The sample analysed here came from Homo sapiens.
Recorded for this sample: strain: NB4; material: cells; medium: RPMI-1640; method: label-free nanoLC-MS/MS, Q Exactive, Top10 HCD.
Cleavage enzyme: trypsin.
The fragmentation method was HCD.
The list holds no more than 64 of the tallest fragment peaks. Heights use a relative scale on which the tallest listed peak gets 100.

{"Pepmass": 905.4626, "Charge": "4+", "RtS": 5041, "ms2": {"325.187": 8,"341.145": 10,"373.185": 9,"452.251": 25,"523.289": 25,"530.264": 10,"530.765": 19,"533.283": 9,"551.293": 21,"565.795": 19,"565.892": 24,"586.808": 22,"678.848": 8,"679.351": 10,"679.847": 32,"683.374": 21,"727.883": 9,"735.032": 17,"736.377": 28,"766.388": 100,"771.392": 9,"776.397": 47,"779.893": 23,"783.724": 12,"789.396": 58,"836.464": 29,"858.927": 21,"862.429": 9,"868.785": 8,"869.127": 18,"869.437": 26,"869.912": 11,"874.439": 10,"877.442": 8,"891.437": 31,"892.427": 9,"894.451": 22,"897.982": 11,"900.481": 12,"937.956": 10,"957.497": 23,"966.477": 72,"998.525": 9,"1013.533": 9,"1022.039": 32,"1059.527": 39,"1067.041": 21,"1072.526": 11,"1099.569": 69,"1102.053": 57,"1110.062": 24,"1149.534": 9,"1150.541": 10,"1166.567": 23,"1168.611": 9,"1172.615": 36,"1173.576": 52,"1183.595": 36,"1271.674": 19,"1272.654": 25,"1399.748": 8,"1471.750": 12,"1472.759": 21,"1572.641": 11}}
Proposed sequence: AQHTLPQDPAIVQSSLGSASASPFQPHVPYSPFR with an M+1 precursor
Confidence in the match: fairly high
Chemical formula: C163H245N45O49 | Backbone bonds with an ion: 16 of 33 | Observed mass: 3617.821 Da (M+1 peak) | Residues the ladder does not order: A1-L5, P6-Q7, S14-L16, S20-A21, P23-Q25, P26-V28, P29-R34
Fragment ions: internal PQD 341.145, internal PFQ 373.185, b10^2 530.264, b10^2 M+1 530.765, b5-18 533.283, b5 551.293, b11^2 586.808, y11-18^2 678.848, y11-17^2 679.351, y11-17^2 M+1 679.847, y12^2 736.377, y6 766.388, y13-17^2 771.392, b7 776.397, y13^2 779.893, y15^2 858.927, y25^3 877.442, b8 891.437, y16^2 894.451, y17^2 937.956, y18^2 966.477, b10 1059.527, y9 1099.569, y21^2 1110.062, b11 1172.615, b12 1271.674, b13 1399.748, y12 1471.750, y12 M+1 1472.759